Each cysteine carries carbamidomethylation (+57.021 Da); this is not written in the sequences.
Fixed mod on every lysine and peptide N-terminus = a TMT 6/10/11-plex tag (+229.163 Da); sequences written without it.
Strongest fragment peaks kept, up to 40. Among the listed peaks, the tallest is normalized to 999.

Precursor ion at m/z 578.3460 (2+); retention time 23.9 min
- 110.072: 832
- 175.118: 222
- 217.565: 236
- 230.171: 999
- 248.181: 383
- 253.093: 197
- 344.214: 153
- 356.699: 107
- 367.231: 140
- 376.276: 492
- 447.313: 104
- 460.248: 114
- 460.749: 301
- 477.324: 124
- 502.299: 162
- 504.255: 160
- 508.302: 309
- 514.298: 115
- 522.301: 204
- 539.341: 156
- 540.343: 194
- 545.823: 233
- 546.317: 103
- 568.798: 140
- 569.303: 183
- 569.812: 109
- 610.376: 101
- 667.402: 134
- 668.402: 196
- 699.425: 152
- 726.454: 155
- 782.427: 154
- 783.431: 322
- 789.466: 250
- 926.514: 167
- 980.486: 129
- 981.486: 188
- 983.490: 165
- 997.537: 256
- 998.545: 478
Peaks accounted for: 175.118 y1 +R, 789.466 y7, 367.231 b1 +H, 514.298 b2 +F, 726.454 b4 +IV, 110.072 H immonium, 230.171 intact tag
Best hit: HFIVPASR
Reliability: high
Modified residues: only the fixed ones; Chemical formula: C51[13C]4H87N14[15N]O12; Calculated mass: 1154.6763 Da; Mass error: +1.0 ppm; Backbone bonds with an ion: 4 of 7; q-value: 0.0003; Protein: Centromere protein V (Cenpv, D4A9A3); Position in protein: 159-166; Taxon: Rattus norvegicus; Precursor neutral mass: 1154.677 Da; Stretches of unproven order: I3-V4, P5-S7

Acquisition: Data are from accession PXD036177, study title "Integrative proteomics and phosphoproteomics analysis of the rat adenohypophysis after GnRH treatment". This one is from Rattus norvegicus. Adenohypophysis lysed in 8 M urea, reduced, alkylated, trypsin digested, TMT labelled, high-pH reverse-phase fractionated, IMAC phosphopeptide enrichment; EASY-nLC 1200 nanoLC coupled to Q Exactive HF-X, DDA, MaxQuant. The sample: material: adenohypophysis; multiplexed conditions: negative control and GnRH (gonadorelin) treated. Protein cleavage by trypsin. Precursors were fragmented using HCD.